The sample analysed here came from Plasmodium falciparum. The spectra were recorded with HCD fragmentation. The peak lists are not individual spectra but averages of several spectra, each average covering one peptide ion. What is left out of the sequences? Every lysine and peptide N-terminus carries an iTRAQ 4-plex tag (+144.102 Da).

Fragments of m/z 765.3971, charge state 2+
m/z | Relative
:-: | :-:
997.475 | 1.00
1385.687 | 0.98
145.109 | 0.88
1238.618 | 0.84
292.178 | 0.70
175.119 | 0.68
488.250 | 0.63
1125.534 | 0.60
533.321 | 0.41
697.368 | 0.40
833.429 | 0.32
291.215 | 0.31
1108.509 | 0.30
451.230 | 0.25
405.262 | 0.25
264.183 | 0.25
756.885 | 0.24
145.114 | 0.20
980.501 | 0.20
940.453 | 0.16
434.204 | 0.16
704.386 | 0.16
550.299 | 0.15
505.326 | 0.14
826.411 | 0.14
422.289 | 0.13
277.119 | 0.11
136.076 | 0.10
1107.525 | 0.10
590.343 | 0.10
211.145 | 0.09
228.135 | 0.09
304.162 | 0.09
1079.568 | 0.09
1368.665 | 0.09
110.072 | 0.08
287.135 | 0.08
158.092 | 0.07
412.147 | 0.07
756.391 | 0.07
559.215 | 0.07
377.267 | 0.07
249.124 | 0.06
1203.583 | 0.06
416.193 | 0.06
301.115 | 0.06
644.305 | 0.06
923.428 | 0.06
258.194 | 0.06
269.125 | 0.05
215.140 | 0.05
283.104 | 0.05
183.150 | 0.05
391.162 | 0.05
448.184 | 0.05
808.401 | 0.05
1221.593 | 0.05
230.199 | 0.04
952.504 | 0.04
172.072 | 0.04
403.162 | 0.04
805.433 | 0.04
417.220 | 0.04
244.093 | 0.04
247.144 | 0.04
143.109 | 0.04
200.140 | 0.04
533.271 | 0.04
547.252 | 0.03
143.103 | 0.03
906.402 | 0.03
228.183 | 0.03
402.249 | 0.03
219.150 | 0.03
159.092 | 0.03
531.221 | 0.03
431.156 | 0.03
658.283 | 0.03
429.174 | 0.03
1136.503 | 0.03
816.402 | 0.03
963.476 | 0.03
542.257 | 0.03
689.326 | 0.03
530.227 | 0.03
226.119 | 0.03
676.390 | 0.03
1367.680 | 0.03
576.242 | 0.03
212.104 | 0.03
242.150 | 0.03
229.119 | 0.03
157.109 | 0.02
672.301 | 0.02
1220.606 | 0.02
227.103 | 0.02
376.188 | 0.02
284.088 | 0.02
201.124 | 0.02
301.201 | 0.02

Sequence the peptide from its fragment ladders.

Precursor (2+) at m/z 765.3971: neutral mass 1528.780 Da.

y ions read from the C-terminal end; the starting point is water plus a proton (19.018):
y1 175.119: +156.101 = R
y2 304.162: +129.043 = E
y3 451.230: +147.068 = F
y4 550.299: +99.069 = V
y5 697.368: +147.069 = F
y6 826.411: +129.043 = E
y7 940.453: +114.042 = N
y8 997.475: +57.022 = G
y9 1125.534: +128.059 = Q
y10 1238.618: +113.084 = L/I
From the final y ion to the whole peptide (MH+): 291.17 = F with the terminal +144.10

b series, reading in from the N-terminus, initial value a proton (1.007):
b1 292.178: +291.171 = F with the terminal +144.10
b2 405.262: +113.084 = L/I
b3 533.321: +128.059 = Q
b4 590.343: +57.022 = G
b5 704.386: +114.043 = N
b6 833.429: +129.043 = E
b7 980.501: +147.072 = F
b8 1079.568: +99.067 = V
Remaining mass between the last b ion and MH+ - H2O: 432.21 = an unassigned stretch

FLQGNEFVFER matches; calculated mass 1528.780 Da. The ladders do not distinguish L from I.

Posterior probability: 99%
Marked peaks: [(145.109, "tag ion"), (157.109, "y1-H2O"), (158.092, "y1-NH3"), (172.072, "int. GN"), (175.119, "y1"), (219.150, "int. FV-CO"), (242.150, "int. LQ"), (244.093, "int. NE"), (247.144, "int. FV"), (249.124, "int. EF-CO"), (264.183, "a1"), (277.119, "int. EF"), (283.104, "int. GNE-H2O"), (287.135, "y2-NH3"), (292.178, "b1"), (301.115, "int. GNE"), (304.162, "y2"), (376.188, "int. EFV"), (377.267, "a2"), (391.162, "int. NEF"), (405.262, "b2"), (429.174, "int. QGNE"), (434.204, "y3-NH3"), (448.184, "int. GNEF"), (451.230, "y3"), (505.326, "a3"), (533.271, "y4-NH3"), (533.321, "b3"), (550.299, "y4"), (590.343, "b4"), (676.390, "a5"), (697.368, "y5"), (704.386, "b5"), (756.391, "precursor-H2O^2"), (756.885, "precursor-NH3^2"), (805.433, "a6"), (808.401, "y6-H2O"), (816.402, "b6-NH3"), (826.411, "y6"), (833.429, "b6"), (923.428, "y7-NH3"), (940.453, "y7"), (952.504, "a7"), (963.476, "b7-NH3"), (980.501, "b7"), (997.475, "y8"), (1079.568, "b8"), (1107.525, "y9-H2O"), (1108.509, "y9-NH3"), (1125.534, "y9"), (1220.606, "y10-H2O"), (1221.593, "y10-NH3"), (1238.618, "y10")]